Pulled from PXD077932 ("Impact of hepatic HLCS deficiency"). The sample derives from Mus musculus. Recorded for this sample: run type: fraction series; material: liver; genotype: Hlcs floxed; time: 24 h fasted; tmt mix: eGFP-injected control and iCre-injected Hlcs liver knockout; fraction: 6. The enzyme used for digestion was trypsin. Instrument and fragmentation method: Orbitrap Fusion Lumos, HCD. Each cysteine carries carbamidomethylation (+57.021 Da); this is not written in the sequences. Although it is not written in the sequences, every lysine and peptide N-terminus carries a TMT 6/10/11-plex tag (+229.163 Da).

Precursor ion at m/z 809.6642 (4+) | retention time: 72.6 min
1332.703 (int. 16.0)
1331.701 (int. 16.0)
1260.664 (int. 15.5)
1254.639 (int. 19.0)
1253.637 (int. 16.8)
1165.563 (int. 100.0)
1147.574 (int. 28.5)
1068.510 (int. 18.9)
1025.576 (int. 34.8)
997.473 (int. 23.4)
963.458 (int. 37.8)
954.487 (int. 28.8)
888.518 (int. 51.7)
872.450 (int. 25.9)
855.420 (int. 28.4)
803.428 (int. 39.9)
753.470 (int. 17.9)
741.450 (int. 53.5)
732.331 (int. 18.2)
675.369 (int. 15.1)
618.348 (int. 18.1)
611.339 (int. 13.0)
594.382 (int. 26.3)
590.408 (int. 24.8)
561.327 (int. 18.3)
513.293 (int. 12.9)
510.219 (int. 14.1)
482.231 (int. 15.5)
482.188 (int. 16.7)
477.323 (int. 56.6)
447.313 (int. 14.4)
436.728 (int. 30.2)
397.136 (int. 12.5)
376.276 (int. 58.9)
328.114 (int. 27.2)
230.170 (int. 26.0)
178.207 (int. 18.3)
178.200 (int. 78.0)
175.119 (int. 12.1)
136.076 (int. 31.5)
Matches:
1. VTMGGQCIALAPDDSLLVPAGTSYVWER, probability 90%
Theoretical neutral mass: 3234.6256 Da | Precursor mass error: +0.6 ppm | Explained intensity: 39% | Backbone bonds with an ion: 12 of 27 | Measured neutral mass: 3234.628 Da | Order not fixed by the main ion series: V1-M3, I8-A9, P12-V18, G21-E27
Fragment annotation:
1332.703 (int. 16.0) = b11 iso1
1331.701 (int. 16.0) = b11
1260.664 (int. 15.5) = b10
1254.639 (int. 19.0) = ?
1253.637 (int. 16.8) = ?
1165.563 (int. 100.0) = y10
1147.574 (int. 28.5) = b9
1068.510 (int. 18.9) = y9
1025.576 (int. 34.8) = ?
997.473 (int. 23.4) = y8
963.458 (int. 37.8) = b7
954.487 (int. 28.8) = ?
888.518 (int. 51.7) = ?
872.450 (int. 25.9) = ?
855.420 (int. 28.4) = ?
803.428 (int. 39.9) = b6
753.470 (int. 17.9) = ?
741.450 (int. 53.5) = ?
732.331 (int. 18.2) = ?
675.369 (int. 15.1) = b5
618.348 (int. 18.1) = b4
611.339 (int. 13.0) = ?
594.382 (int. 26.3) = ?
590.408 (int. 24.8) = ?
561.327 (int. 18.3) = b3
513.293 (int. 12.9) = ?
510.219 (int. 14.1) = ?
482.231 (int. 15.5) = ?
482.188 (int. 16.7) = ?
477.323 (int. 56.6) = ?
447.313 (int. 14.4) = ?
436.728 (int. 30.2) = ?
397.136 (int. 12.5) = ?
376.276 (int. 58.9) = ?
328.114 (int. 27.2) = internal-PDD
230.170 (int. 26.0) = cleaved tag
178.207 (int. 18.3) = ?
178.200 (int. 78.0) = ?
175.119 (int. 12.1) = y1
136.076 (int. 31.5) = immonium Y